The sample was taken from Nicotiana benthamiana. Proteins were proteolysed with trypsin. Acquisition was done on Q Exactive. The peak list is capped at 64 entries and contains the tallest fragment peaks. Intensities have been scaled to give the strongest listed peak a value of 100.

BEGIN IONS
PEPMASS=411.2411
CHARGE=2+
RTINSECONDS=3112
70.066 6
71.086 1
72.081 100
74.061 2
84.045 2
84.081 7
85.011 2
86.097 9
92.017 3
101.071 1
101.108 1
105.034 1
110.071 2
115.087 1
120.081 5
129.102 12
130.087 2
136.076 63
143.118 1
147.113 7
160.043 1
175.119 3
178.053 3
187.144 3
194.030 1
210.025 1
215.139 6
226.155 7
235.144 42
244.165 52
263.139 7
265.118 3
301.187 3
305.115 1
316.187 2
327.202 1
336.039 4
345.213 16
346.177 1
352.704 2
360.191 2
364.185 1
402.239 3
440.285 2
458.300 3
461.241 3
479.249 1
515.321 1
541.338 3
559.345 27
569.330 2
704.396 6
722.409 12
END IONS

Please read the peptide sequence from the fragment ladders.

The precursor sits at m/z 411.2411 with charge 2+, so the neutral mass is 820.468 Da.

From a start of water plus a proton (19.018), the y ions read from the C-terminal end:
y1 147.113: +128.095 = K
y2 244.165: +97.052 = P
y3 345.213: +101.048 = T
y4 458.300: +113.087 = L/I
y5 559.345: +101.045 = T
y6 722.409: +163.064 = Y
Subtract the last y ion from the whole peptide (MH+): 99.07 = V

b-ion ladder, read starting at the N-terminus, from a single proton (1.007):
b2 263.139: +262.132 = possibly V + Y (order not shown)
b3 364.185: +101.046 = T

The matched peptide reads VYTITPK and has a calculated mass of 820.469 Da. Note that the steps do not separate L from I.

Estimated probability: 99%
Fragment ions: y1 +K (147.113), y2 +P (244.165), y3 +T (345.213), y4 +I (458.300), y5 +T (559.345), y6 +Y (722.409), b2 +VY (263.139), b3 +T (364.185), y1-H2O (129.102), y1-NH3 (130.087), y2-H2O (226.155), y3-H2O (327.202), y4-H2O (440.285), y5-H2O (541.338), y6-H2O (704.396), y6-H2O^2 (352.704), b3-H2O (346.177), a2 (235.144), prec-H2O^2 (402.239), int TI-CO (187.144), int TI (215.139), int YT (265.118), int TIT (316.187), int YTIT (479.249), immonium P (70.066), immonium V (72.081), immonium T (74.061), immonium K-NH3 (84.081), immonium L/I (86.097), immonium K (101.108), immonium Y (136.076)